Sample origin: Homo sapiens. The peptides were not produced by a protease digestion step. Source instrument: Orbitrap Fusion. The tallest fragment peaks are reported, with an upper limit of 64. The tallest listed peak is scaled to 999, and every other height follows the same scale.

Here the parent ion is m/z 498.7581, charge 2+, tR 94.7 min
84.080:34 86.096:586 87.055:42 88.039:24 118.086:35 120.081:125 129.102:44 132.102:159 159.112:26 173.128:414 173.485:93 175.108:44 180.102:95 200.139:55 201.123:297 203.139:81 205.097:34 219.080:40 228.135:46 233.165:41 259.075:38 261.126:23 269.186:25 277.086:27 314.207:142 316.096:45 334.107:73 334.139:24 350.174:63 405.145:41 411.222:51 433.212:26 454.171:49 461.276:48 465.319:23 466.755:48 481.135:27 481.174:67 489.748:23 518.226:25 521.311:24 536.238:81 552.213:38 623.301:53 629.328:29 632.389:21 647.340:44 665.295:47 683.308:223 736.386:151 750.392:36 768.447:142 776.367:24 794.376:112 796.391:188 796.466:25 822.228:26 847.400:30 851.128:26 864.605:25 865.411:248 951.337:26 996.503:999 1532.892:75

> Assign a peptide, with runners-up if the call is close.
SLLFGEM[+15.9949]AL (prob. 99%)

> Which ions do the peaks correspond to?
imm. L/I 86.096, imm. F 120.081, y1 132.102, a2 173.128, b2 201.123, y2 203.139, int FG 205.097, int M[+15.9949]A 219.080, int EM[+15.9949]-H2O 259.075, int EM[+15.9949] 277.086, b3 314.207, int GEM[+15.9949]-H2O 316.096, int GEM[+15.9949] 334.107, int FGE 334.139, y3 350.174, int GEM[+15.9949]A 405.145, b4 461.276, precursor-CH4SO^2 466.755, int FGEM[+15.9949] 481.174, precursor-H2O^2 489.748, y5-H2O 518.226, y5 536.238, b6-H2O 629.328, b6 647.340, y6-H2O 665.295, y6 683.308, b7-H2O 776.367, b7 794.376, y7 796.391, b8-H2O 847.400, b8 865.411, precursor 996.503

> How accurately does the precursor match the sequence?
The calculated m/z is 498.7572, so the error is +1.9 ppm.

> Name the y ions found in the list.
y1, y2, y3, y5, y6 and y7.

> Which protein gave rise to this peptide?
Intermediate filament family orphan 2 (IFFO2, Q5TF58), residues 4 to 12.

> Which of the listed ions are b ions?
b2, b3, b4, b6, b7 and b8.